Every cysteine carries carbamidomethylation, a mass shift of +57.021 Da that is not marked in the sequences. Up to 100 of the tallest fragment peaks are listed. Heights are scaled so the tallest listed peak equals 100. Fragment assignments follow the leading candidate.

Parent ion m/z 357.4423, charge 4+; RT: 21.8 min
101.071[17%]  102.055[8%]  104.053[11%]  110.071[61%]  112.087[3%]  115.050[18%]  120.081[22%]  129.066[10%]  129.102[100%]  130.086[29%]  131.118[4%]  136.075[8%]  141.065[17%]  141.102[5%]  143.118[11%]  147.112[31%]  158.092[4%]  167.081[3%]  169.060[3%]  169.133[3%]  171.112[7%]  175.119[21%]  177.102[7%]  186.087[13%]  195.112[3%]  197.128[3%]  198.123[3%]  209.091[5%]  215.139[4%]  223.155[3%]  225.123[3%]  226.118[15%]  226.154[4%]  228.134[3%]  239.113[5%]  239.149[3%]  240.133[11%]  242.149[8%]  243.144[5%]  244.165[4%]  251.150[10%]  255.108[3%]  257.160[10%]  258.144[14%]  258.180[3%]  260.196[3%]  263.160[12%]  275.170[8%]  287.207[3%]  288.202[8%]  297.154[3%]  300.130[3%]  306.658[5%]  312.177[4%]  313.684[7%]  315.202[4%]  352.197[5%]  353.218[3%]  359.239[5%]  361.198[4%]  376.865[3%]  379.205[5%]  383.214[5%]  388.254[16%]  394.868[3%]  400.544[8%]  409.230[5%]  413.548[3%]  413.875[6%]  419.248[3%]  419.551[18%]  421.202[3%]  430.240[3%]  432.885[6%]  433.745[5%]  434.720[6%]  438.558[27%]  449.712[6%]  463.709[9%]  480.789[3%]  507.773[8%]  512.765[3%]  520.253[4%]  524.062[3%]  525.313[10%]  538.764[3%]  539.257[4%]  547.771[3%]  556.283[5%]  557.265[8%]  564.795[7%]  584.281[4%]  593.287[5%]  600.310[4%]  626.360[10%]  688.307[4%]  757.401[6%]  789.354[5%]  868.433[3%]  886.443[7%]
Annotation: 129.102 (y1-H2O); 110.071 (H immonium); 147.112 (y1); 130.086 (y1-NH3); 438.558 (y12³⁺); 419.551 (y11³⁺); 101.071 (Q immonium); 388.254 (y3); 258.144 (y2-NH3); 186.087 (int. GGA); 263.160 (y4²⁺); 104.053 (M immonium); 143.118 (a2); 525.313 (y4); 626.360 (y5); 257.160 (y2-H2O); 507.773 (y8²⁺); 275.170 (y2); 400.544 (y10³⁺); 102.055 (E immonium); 313.684 (y5²⁺); 564.795 (y9²⁺); 171.112 (b2); 886.443 (y7); 757.401 (y6); 434.720 (y7-H2O²⁺); 352.197 (int. THL); 379.205 (y6²⁺); 556.283 (y9-NH3²⁺); 520.253 (b10²⁺); 600.310 (y10²⁺); 300.130 (int. GGAN); 868.433 (y7-H2O); 376.865 (y9³⁺); 228.134 (b3)
Call: LGGANKEMTHLQK
How sure: confident, 99%
Alternatives: none in contention
Modifications: none; Formula: C60H103N19O19S; Precursor error: +0.2 ppm; Intensity explained: 58%; Source protein: Structural maintenance of chromosomes protein 1A (SMC1A, Q14683); Protein positions: 898-910; Residues whose order the peaks leave open: none

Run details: Species: Homo sapiens. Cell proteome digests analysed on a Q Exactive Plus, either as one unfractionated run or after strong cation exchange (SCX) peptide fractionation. The digest was prepared with trypsin. Fragmentation mode: HCD.